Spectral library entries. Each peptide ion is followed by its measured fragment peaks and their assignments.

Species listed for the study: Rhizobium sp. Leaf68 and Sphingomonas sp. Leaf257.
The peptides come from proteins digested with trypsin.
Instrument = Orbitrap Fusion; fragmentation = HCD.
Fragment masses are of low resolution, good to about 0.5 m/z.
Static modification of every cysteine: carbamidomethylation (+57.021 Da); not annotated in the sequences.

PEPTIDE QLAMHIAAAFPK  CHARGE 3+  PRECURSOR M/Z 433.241
(110.23, 22) <imm H>|(120.13, 36) <imm F>|(127.10, 7)|
(129.11, 30) <y1-18>|(130.14, 8)|(141.02, 7)|
(147.06, 45) <y1>|(148.05, 14)|(191.08, 8)|
(192.06, 7)|(196.23, 12) <y3^2+>|(197.19, 52)|
(198.21, 8)|(214.18, 19) <a2>|(223.20, 12)|
(224.14, 9)|(225.16, 7)|(226.18, 26) <y2-18>|
(227.18, 6)|(244.14, 100) <y2>|(245.12, 19)|
(251.11, 8)|(268.31, 18)|(269.10, 15)|
(282.27, 25)|(295.24, 17)|(296.18, 8)|
(322.19, 9)|(325.31, 6)|(333.29, 6)|
(338.84, 15) <b6-18^2+>|(340.12, 22)|(341.17, 6)|
(374.40, 29) <b7-18^2+>|(391.28, 15) <y3>|(392.27, 6)|
(398.21, 15)|(409.93, 36) <b8-18^2+>|(410.87, 9)|
(425.34, 7)|(426.23, 24) <b4-18>|(427.60, 31)|
(428.39, 21)|(445.40, 11)|(446.25, 6)|
(453.27, 7)|(462.25, 6) <y4>|(528.91, 5) <y10^2+>|
(533.36, 15) <y5>|(534.36, 6) <y5 13C>|(535.34, 14)|
(536.27, 12)|(537.28, 6)|(563.29, 24) <b5-18>|
(564.24, 24)|(565.22, 9)|(595.33, 7)|
(604.36, 35) <y6>|(605.40, 16) <y6 13C>|(611.36, 6)|
(666.40, 6)|(677.41, 8)|(717.51, 15) <y7>|
(718.47, 8) <y7 13C>
Assignment confidence: 99%

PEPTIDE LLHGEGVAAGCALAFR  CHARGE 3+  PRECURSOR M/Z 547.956
(129.10, 10)|(133.06, 24)|(143.10, 9)|
(157.13, 8) <y1-18>|(173.01, 16)|(175.13, 21) <y1>|
(185.11, 6)|(198.06, 13)|(201.12, 7)|
(204.04, 5)|(218.07, 7)|(289.12, 11)|
(302.80, 6)|(305.18, 11) <y2-17>|(322.20, 20) <y2>|
(330.95, 8)|(339.80, 25)|(360.16, 9)|
(364.26, 9) <b3>|(369.24, 10) <y6^2+>|(375.35, 19)|
(376.27, 7)|(389.23, 8) <b8^2+>|(393.21, 67) <y3>|
(394.19, 7) <y3 13C>|(410.89, 11)|(416.30, 5)|
(424.77, 6)|(439.38, 8)|(487.78, 10)|
(506.34, 84) <y4>|(507.29, 13) <y4 13C>|(550.30, 8) <b5>|
(551.29, 8)|(574.90, 7)|(577.39, 100) <y5>|
(578.37, 16) <y5 13C>|(593.29, 6)|(607.42, 18) <b6>|
(610.44, 8)|(621.39, 6)|(664.32, 14)|
(674.75, 6)|(678.38, 17) <a7>|(688.41, 6) <b7-18>|
(706.41, 41) <b7>|(707.47, 8) <b7 13C>|(725.53, 11) <b15-18^2+>|
(735.43, 7)|(737.35, 38) <y6>|(738.37, 8) <y6 13C>|
(749.56, 13)|(759.41, 6) <b8-18>|(760.97, 14)|
(777.44, 57) <b8>|(778.44, 11) <b8 13C>|(794.46, 72) <y7>|
(795.43, 14) <y7 13C>|(848.42, 14) <b9 or y8-17>|(865.44, 21) <y8>|
(889.61, 11)|(905.53, 13) <b10>|(947.07, 8)|
(974.47, 6)
Assignment confidence: 99%

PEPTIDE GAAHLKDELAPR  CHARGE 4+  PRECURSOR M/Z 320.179
(110.22, 13) <imm H>|(112.16, 6)|(115.13, 12)|
(116.10, 10)|(120.11, 45)|(129.14, 35) <b2>|
(130.13, 12)|(136.41, 15)|(140.04, 8)|
(147.15, 6)|(155.05, 6)|(157.05, 7) <y1-18>|
(158.05, 15) <y1-17>|(175.12, 100) <y1>|(176.13, 7)|
(181.18, 13)|(192.09, 11)|(195.13, 10)|
(197.12, 6)|(209.10, 30)|(217.13, 10)|
(218.16, 6)|(223.19, 10)|(229.14, 9)|
(244.29, 13)|(245.11, 10)|(247.77, 8)|
(251.14, 14)|(254.16, 9) <y2-18>|(255.18, 21) <y2-17>|
(272.16, 96) <y2>|(273.16, 14)|(280.13, 10)|
(281.47, 12)|(293.27, 9)|(298.28, 7)|
(308.53, 11)|(309.22, 18)|(317.31, 11)|
(322.22, 10)|(337.16, 13) <b4>|(339.30, 6)|
(343.21, 28) <y3>|(344.20, 6)|(345.48, 7)|
(346.22, 8)|(354.86, 34)|(357.33, 6)|
(360.34, 8)|(366.41, 11)|(371.27, 9)|
(377.27, 15)|(381.43, 12)|(390.39, 21)|
(422.37, 14)|(423.34, 8)|(425.48, 7)|
(450.26, 12) <b5>|(454.44, 7)|(456.33, 9) <y4>|
(458.24, 9)|(492.27, 14)|(571.41, 11)|
(700.37, 6) <y6>
Assignment confidence: 99%

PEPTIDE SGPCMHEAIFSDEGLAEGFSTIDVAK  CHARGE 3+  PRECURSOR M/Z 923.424
(120.08, 55) <imm F>|(147.11, 13) <y1>|(185.11, 13)|
(187.08, 14)|(201.16, 16) <y2-17>|(203.03, 11)|
(218.21, 33) <y2>|(227.11, 11)|(242.09, 12) <b3>|
(245.06, 14)|(258.08, 15)|(272.17, 29)|
(300.23, 12) <y3-17>|(302.14, 30)|(317.20, 16) <y3>|
(332.17, 23)|(343.20, 18)|(389.16, 23)|
(416.19, 13)|(432.30, 45) <y4>|(502.21, 11)|
(536.25, 11)|(545.22, 16) <y5>|(558.36, 19)|
(594.80, 13)|(629.36, 60) <y6-17>|(630.40, 16) <y6-17 13C>|
(646.40, 28) <y6>|(649.33, 13)|(657.91, 18)|
(666.65, 22)|(667.27, 16)|(686.27, 12)|
(703.42, 15)|(728.57, 16)|(731.50, 18) <b13^2+>|
(733.37, 63) <y7>|(734.46, 12) <y7 13C>|(745.92, 14)|
(751.04, 31) <b14-18^2+>|(759.91, 51) <b14^2+>|(760.79, 12)|
(782.24, 11)|(786.56, 12)|(793.71, 15)|
(799.08, 17)|(802.65, 23)|(807.57, 23) <b15-18^2+>|
(816.53, 14) <b15^2+>|(842.52, 29)|(852.51, 11)|
(870.30, 17) <b8>|(880.61, 25) <y8>|(881.50, 13) <y8 13C>|
(937.52, 100) <y9>|(938.48, 41) <y9 13C>|(983.45, 45) <b9>|
(984.46, 20) <b9 13C>|(1051.39, 13)|(1066.59, 43) <y10>|
(1067.46, 16) <y10 13C>|(1130.49, 11) <b10>|(1137.59, 20) <y11>|
(1138.58, 13) <y11 13C>
Assignment confidence: 99%

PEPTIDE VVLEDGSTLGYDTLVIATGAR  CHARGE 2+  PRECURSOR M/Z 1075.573
(171.13, 58) <a2>|(175.07, 42) <y1>|(197.23, 29)|
(199.15, 100) <b2>|(226.05, 32)|(242.03, 29)|
(243.23, 28)|(294.23, 22) <b3-18>|(303.05, 45) <y3>|
(312.19, 27) <b3>|(314.93, 32)|(324.95, 28)|
(329.31, 29)|(358.02, 23)|(401.20, 22)|
(404.25, 51) <y4>|(441.22, 56) <b4>|(442.30, 30)|
(450.04, 25)|(453.17, 23)|(457.31, 28) <y5-18>|
(458.17, 25)|(475.23, 96) <y5>|(476.16, 44)|
(539.16, 35)|(541.27, 38)|(555.26, 22)|
(556.22, 35) <b5>|(568.61, 22)|(571.30, 28) <y6-17>|
(588.37, 76) <y6>|(589.26, 26) <y6 13C>|(613.28, 23) <b6>|
(643.08, 36)|(687.44, 41) <y7>|(695.36, 63)|
(727.46, 32)|(728.53, 25)|(771.23, 24)|
(777.87, 32)|(783.30, 26) <b8-18>|(792.43, 25)|
(797.29, 32)|(815.31, 24)|(844.22, 55)|
(851.24, 33)|(860.95, 24)|(864.31, 22)|
(884.47, 23) <y9-17>|(903.44, 26)|(911.17, 29)|
(926.07, 61)|(944.75, 22)|(969.82, 27)|
(992.39, 28)|(1016.64, 31) <y10>|(1027.87, 24)|
(1033.37, 30)|(1044.43, 42)|(1053.66, 24)|
(1058.46, 34)|(1087.66, 23)|(1117.66, 30)|
(1236.79, 30) <y12>
Assignment confidence: 99%